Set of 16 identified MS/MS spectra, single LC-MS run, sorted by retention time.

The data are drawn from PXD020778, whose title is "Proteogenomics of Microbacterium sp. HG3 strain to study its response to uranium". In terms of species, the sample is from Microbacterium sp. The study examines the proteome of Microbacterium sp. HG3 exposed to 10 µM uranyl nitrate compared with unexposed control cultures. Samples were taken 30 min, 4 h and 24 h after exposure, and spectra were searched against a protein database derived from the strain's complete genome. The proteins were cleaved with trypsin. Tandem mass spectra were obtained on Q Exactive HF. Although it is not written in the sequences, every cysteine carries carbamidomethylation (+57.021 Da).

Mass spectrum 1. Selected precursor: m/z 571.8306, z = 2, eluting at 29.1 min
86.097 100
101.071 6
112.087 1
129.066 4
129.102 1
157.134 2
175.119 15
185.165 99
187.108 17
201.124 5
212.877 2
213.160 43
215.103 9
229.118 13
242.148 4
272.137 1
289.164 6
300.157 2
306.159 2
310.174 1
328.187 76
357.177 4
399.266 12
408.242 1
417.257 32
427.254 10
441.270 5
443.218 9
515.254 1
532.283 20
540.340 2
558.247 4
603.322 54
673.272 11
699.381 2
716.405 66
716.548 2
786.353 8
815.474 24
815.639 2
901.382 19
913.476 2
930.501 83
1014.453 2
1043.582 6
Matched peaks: imm L/I (86.10), imm R-NH3 (112.09), y1 (175.12), a2 (185.17), DV-CO internal (187.11), LD-CO internal (201.12), b2 (213.16), DV internal (215.10), LD internal (229.12), y2-NH3 (272.14), y2 (289.16), LAD internal (300.16), b3-H2O (310.17), b3 (328.19), y7^2 (408.24), y3 (417.26), b4 (427.25), LDVL internal (441.27), y4-NH3 (515.25), y4 (532.28), b5 (540.34), y5 (603.32), y6-NH3 (699.38), y6 (716.41), y7 (815.47), y8-NH3 (913.48), y8 (930.50), y9 (1043.58)
Peptide: VLDVLADKNR
How sure: 0.99
Modified residues: none | Backbone bonds with an ion: 9 of 9 | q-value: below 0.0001
Probable co-eluting peptide: GAIDIDDHMR, 2+, precursor 571.77. Ions: b2 (129.07), b3 (242.15), y2 (306.16), b4 (357.18), y3 (443.22), y4 (558.25), y5 (673.27), y6 (786.35), y7 (901.38)

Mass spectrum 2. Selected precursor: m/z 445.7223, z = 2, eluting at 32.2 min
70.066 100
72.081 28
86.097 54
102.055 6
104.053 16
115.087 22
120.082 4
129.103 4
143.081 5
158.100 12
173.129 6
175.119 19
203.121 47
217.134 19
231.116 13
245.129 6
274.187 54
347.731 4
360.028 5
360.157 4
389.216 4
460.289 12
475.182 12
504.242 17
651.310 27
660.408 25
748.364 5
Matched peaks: imm P (70.07), imm V (72.08), a2 (115.09), imm F (120.08), b2 (143.08), y1 (175.12), PF-CO internal (217.13), PF internal (245.13), y2 (274.19), PFD internal (360.16), y3 (389.22), PFDD internal (475.18), y4 (504.24), y5 (651.31), y6 (748.36)
Peptide: AAPFDDVR
How sure: 0.99
Modified residues: none | Backbone bonds with an ion: 6 of 7 | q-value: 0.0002

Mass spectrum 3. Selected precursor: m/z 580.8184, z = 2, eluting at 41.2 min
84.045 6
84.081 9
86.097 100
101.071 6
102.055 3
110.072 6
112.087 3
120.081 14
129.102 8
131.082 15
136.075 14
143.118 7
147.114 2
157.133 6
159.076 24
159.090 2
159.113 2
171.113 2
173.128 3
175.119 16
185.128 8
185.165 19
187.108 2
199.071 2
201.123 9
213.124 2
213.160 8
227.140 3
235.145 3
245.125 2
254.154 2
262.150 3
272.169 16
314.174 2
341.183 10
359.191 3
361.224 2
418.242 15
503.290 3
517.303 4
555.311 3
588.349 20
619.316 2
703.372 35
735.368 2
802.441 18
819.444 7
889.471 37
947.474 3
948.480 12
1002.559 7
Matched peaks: imm L/I (86.10), imm R-NH3 (112.09), a2 (131.08), AV-CO internal (143.12), AL-CO internal (157.13), b2 (159.08), SV-CO internal (159.11), AV internal (171.11), LS-CO internal (173.13), y1 (175.12), AL internal (185.13), SV internal (187.11), LS internal (201.12), y2-NH3 (245.13), b3-H2O (254.15), y2 (262.15), b4-H2O (341.18), b4 (359.19), y3 (361.22), y4 (418.24), y5 (517.30), y6 (588.35), y7 (703.37), y8 (802.44), y9 (889.47), y10 (1002.56)
Peptide: SALSVDAVGVSR
How sure: 0.99
Modified residues: none | Backbone bonds with an ion: 10 of 11 | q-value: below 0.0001

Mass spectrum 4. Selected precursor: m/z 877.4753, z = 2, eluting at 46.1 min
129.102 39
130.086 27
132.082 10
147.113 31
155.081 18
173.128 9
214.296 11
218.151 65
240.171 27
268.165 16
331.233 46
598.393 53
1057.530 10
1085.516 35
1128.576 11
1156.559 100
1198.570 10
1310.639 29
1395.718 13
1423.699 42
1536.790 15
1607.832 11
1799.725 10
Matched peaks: y1-H2O (129.10), y1-NH3 (130.09), y1 (147.11), PG internal (155.08), a2 (173.13), y2 (218.15), VAP internal (268.17), y3 (331.23), y6 (598.39), a10 (1057.53), b10 (1085.52), b11 (1156.56), b13 (1310.64), a14 (1395.72), b14 (1423.70), b15 (1536.79), b16 (1607.83)
Peptide: TVDLDRDNGVAPGIIAK
How sure: 0.90
Modified residues: none | Backbone bonds with an ion: 6 of 16 | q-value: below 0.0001

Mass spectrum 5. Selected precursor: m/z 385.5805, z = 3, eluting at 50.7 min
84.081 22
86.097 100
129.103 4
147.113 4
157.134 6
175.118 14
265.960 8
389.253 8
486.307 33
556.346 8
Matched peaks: imm K-NH3 (84.08), imm L/I (86.10), y1 (175.12), y3 (389.25), y4 (486.31), b6 (556.35)
Peptide: KAVSLGLPTLR
How sure: 0.90
Modified residues: none | Backbone bonds with an ion: 4 of 10 | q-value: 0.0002

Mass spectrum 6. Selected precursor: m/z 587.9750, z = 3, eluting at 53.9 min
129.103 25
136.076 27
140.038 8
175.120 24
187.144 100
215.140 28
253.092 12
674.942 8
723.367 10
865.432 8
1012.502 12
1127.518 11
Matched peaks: imm Y (136.08), y1 (175.12), a2 (187.14), b2 (215.14), HD internal (253.09), y5 (723.37), y7 (865.43), y8 (1012.50), y9 (1127.52)
Peptide: TLIGLHDFAAYCKPR
How sure: 0.90
Modified residues: only the fixed ones | Backbone bonds with an ion: 6 of 14 | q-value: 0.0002

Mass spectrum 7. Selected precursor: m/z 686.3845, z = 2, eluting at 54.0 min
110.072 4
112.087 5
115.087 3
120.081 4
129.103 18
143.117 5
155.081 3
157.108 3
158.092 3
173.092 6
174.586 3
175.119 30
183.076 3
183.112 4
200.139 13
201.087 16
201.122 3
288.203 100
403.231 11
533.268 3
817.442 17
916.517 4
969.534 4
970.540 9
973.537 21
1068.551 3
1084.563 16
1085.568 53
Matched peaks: imm R-NH3 (112.09), y1-H2O (157.11), y1-NH3 (158.09), y1 (175.12), y2 (288.20), y3 (403.23), y8 (916.52), b9 (969.53), y9 (973.54), b10 (1084.56)
Peptide: RLEGALTIDDLR
How sure: 0.90
Modified residues: none | Backbone bonds with an ion: 5 of 11 | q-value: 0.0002

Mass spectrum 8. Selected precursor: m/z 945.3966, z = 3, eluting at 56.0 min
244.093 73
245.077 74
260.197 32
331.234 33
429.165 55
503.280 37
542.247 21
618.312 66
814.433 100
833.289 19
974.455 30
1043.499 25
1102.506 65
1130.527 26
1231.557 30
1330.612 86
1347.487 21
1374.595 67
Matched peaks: QD internal (244.09), ED internal (245.08), y2 (260.20), y3 (331.23), y5 (503.28), y6 (618.31), y8 (814.43), b9 (833.29), y10 (1043.50), y11 (1130.53), b14 (1347.49), y13 (1374.60)
Peptide: SSGGQDDADAEDQAIDESNDPVDGDAKL
How sure: 0.90
Modified residues: none | Backbone bonds with an ion: 10 of 27 | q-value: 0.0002

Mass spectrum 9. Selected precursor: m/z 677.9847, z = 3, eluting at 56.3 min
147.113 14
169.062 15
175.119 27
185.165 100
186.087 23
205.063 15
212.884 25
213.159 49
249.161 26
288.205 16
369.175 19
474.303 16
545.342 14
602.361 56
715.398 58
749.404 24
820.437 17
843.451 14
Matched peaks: y1 (175.12), a2 (185.17), GM[Oxidation] internal (205.06), b2 (213.16), y2 (288.21), y4 (474.30), y5 (545.34), y6 (602.36), y7 (749.40), y8 (820.44)
Peptide: IVFACDAGM[Oxidation]GSSAM[Oxidation]GASVLR
How sure: 0.90
Modified residues: oxidation on M9 and oxidation on M14 | Backbone bonds with an ion: 8 of 19 | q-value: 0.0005

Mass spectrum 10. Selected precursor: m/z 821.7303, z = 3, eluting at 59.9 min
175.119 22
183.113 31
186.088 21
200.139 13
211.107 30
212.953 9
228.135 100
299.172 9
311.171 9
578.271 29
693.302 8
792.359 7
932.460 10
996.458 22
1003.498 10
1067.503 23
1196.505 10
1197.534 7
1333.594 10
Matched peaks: y1 (175.12), NA internal (186.09), a2 (200.14), b2-NH3 (211.11), b2 (228.14), b3 (299.17), y4 (578.27), y5 (693.30), y6 (792.36), y8-CH4SO (932.46), y8 (996.46), y9-CH4SO (1003.50), y9 (1067.50), y11 (1333.59)
Peptide: INAGGTTVLMATHEAGFVDQM[Oxidation]QR
How sure: 0.90
Modified residues: oxidation on M21 | Backbone bonds with an ion: 9 of 22 | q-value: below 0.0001

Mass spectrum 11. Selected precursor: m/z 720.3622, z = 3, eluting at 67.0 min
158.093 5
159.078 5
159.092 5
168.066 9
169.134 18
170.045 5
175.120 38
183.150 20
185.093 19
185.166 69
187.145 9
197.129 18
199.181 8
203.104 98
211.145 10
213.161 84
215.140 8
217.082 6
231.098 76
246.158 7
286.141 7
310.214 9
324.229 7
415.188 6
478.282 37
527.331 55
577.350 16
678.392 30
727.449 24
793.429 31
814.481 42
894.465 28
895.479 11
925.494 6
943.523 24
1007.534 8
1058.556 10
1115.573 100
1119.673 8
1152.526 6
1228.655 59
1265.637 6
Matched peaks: y1-NH3 (158.09), y1 (175.12), a2 (203.10), b2 (231.10), y4 (478.28), y5 (577.35), y6 (678.39), y7 (793.43), y8 (894.47), b10 (1152.53)
Peptide: TETEDGRVYTLTDTVGFVR
How sure: 0.90
Modified residues: none | Backbone bonds with an ion: 8 of 18 | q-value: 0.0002

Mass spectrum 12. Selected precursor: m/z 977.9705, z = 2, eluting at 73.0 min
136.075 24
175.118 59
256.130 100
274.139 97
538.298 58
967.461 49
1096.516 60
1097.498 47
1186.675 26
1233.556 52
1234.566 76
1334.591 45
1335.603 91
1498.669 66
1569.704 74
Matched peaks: imm Y (136.08), y1 (175.12), b3-H2O (256.13), b3 (274.14), y4 (538.30), y7 (967.46), y8 (1096.52), y9 (1233.56), y9 iso1 (1234.57)
Peptide: SSVLAYTHEWQDYVTR
How sure: 0.90
Modified residues: none | Backbone bonds with an ion: 6 of 15 | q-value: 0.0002

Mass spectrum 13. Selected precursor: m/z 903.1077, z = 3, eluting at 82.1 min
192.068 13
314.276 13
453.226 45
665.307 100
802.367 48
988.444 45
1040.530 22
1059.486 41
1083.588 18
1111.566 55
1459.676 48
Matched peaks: y3 (453.23), y5 (665.31), y6 (802.37), y7 (988.44), b9 (1040.53), y8 (1059.49), b10 (1111.57), y12 (1459.68)
Peptide: DGELRDQLLAHGTELAWHPDFMR
How sure: 0.90
Modified residues: none | Backbone bonds with an ion: 8 of 22 | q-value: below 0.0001

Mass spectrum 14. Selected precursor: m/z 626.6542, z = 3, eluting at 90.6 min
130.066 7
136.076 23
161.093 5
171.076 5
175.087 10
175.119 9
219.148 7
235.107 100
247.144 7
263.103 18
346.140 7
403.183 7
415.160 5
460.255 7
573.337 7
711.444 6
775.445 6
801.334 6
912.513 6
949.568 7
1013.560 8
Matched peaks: y1 (175.12), a2 (235.11), b2 (263.10), b3-H2O (346.14), TSVD internal (403.18), y7 (775.45), y8 (912.51), y9 (1013.56)
Peptide: DFTSVDTVTHALM[Oxidation]VAVR
How sure: 0.90
Modified residues: oxidation on M13 | Backbone bonds with an ion: 5 of 16 | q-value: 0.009

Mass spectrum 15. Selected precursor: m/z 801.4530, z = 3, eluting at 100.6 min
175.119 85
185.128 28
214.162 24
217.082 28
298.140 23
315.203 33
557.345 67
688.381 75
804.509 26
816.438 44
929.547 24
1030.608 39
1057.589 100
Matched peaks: y1 (175.12), b2 (185.13), y5 (557.35), y6 (688.38), b8 (804.51), y7 (816.44), b10 (1030.61), y10 (1057.59)
Peptide: LAGVRPPLPELAMGALQMPLTAR
How sure: 0.90
Modified residues: none | Backbone bonds with an ion: 8 of 22 | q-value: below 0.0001

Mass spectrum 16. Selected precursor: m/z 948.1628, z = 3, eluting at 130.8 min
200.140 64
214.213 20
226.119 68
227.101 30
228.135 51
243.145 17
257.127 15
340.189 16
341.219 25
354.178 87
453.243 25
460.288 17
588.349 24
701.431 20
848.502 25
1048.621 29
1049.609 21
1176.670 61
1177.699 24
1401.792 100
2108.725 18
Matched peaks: a2 (200.14), PQ internal (226.12), PE internal (227.10), b2 (228.14), QQ internal (257.13), PEL internal (340.19), b3 (341.22), PQQ internal (354.18), PQQV internal (453.24), y4 (460.29), y5 (588.35), y6 (701.43), y7 (848.50), y9 (1048.62), y10 (1176.67), y12 (1401.79)
Peptide: NLLDEMLGDPELTPQQVTFLQATIR
How sure: 0.90
Modified residues: none | Backbone bonds with an ion: 9 of 24 | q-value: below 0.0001